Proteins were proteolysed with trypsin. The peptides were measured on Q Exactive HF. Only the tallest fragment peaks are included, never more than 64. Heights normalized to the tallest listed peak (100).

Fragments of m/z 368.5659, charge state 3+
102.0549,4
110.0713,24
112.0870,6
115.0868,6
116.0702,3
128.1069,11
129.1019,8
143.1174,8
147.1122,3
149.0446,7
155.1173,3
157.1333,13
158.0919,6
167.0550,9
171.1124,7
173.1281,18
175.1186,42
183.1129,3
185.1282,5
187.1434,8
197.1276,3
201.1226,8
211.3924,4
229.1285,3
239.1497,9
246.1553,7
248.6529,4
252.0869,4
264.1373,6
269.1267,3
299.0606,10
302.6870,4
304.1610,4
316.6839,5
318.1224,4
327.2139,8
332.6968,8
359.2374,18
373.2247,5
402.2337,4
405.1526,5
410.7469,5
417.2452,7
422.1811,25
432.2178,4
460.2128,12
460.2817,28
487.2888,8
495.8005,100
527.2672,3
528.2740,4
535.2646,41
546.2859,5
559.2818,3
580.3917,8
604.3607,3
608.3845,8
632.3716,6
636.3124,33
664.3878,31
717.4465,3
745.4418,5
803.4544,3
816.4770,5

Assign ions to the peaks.
* 175.1186 = y1
* 246.1553 = y2
* 359.2374 = y3
* 248.6529 = y4++
* 664.3878 = y6
* 332.6968 = y6++
* 410.7469 = y7++
* 460.2817 = y8++
* 495.8005 = y9++
* 185.1282 = b2
* 608.3845 = b6
* 745.4418 = b7
* 373.2247 = b7++
* 158.0919 = y1-NH3
* 229.1285 = y2-NH3
* 803.4544 = y7-NH3
* 402.2337 = y7-NH3++
* 487.2888 = y9-NH3++
* 157.1333 = a2
* 580.3917 = a6
* 717.4465 = a7
* 143.1174 = AV-CO internal
* 171.1124 = AV internal
* 327.2139 = AVR internal
* 110.0713 = imm H
* 112.0870 = imm R-NH3

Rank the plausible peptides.
LAVRPAHLAR (99%)

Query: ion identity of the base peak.
Assignment for m/z 495.8005: y9++, i.e. the last 9 residues (AVRPAHLAR), charge 2+.

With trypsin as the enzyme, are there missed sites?
No.

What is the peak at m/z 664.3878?
The peak at m/z 664.3878 is the ion y6, which here means the last 6 residues (PAHLAR), charge 1+.